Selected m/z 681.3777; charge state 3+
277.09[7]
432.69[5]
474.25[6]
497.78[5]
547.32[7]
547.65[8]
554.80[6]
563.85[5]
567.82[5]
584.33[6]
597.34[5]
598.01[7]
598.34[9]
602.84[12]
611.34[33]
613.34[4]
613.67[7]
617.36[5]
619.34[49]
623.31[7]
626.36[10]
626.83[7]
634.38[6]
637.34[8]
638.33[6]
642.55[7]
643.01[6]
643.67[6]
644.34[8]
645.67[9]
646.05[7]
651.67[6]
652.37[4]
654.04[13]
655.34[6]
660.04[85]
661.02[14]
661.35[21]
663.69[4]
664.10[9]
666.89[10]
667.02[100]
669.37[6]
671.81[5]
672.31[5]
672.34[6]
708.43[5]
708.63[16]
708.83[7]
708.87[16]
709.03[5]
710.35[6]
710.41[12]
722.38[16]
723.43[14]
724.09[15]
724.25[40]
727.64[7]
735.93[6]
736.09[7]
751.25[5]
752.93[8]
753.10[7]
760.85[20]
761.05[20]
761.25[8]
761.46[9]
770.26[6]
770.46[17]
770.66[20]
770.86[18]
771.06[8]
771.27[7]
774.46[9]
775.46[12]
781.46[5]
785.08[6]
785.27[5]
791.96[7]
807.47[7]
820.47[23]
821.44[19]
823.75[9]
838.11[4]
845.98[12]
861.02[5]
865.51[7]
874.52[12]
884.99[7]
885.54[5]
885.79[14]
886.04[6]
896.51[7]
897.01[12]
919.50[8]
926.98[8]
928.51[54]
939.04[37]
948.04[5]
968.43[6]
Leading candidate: SVSEGHLKRNIVVKTVEM[Oxidation] (almost certain, 99%)
PTMs: oxidation on M18
Error: +6.0 ppm
Intensity explained: 39%
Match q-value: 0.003
Protein's organism: Homo sapiens
Precursor neutral mass: 2041.111 Da
Order not shown by the fragments: S1-V2, T15-V16
Matched peaks:
  623.31 y5
  722.38 y6
  821.44 y7
  602.84 y10^2
  666.89 y11^2
  723.43 y12^2
  791.96 y13^2
  820.47 y14^2
  884.99 y15^2
  928.51 y16^2
  619.34 y16^3
  710.35 b7
  497.78 b9^2
  554.80 b10^2
  611.34 b11^2
  710.41 b13^2
  774.46 b14^2
  874.52 b16^2
  939.04 b17^2
  277.09 y2-H2O
  896.51 y16-CH4SO^2
  919.50 y16-H2O^2
  652.37 b12-NH3^2
  865.51 b16-H2O^2
  660.04 precursor-CH4SO^3
  897.01 y16-CH4SO^2 iso1

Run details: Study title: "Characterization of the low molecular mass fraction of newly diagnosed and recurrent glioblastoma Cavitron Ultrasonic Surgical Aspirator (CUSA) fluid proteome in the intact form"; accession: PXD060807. Sample organism: Homo sapiens. Conditions of this sample: material: CUSA fluid from 5-ALA negative periphery; clinical group: recurrent glioblastoma; extract: <10 kDa filtrate, intact peptides (FASP); pooling: pooled across patients. Data were acquired on peptides that had not been treated with a protease. Mass spectrometer: LTQ Orbitrap Elite.